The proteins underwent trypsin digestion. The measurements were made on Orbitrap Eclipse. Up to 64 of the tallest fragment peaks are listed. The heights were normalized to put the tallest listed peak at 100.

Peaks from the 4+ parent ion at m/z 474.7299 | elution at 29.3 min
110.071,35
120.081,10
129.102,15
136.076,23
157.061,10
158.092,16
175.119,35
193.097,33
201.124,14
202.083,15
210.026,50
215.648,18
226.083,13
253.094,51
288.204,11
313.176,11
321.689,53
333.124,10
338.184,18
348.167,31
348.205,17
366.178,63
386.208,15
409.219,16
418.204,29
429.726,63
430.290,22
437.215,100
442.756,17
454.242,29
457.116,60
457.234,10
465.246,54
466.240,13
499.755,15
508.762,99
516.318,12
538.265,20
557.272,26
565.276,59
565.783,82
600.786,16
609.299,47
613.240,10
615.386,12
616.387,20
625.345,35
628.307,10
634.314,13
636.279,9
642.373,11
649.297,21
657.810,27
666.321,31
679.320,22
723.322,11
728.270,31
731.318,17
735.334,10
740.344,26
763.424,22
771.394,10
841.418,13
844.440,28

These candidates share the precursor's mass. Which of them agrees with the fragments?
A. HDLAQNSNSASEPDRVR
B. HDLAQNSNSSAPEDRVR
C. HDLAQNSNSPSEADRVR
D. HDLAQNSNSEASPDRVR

Answer: A

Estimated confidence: very high
What each peak is:
110.071: H immonium
158.092: y1-NH3
175.119: y1
202.083: int(NS)
215.648: y3++
253.094: b2
313.176: y5-NH3++
321.689: y5++
338.184: a3
348.167: b3-H2O
366.178: b3
386.208: y6++
409.219: a4
429.726: y7++
430.290: y3
437.215: b4
465.246: y8++
499.755: y9-H2O++
508.762: y9++
557.272: y10-NH3++
565.276: b5
565.783: y10++
600.786: y11-NH3++
609.299: y11++
625.345: y5-NH3
642.373: y5
657.810: y12-NH3++
666.321: y12++
679.320: b6
841.418: y7-NH3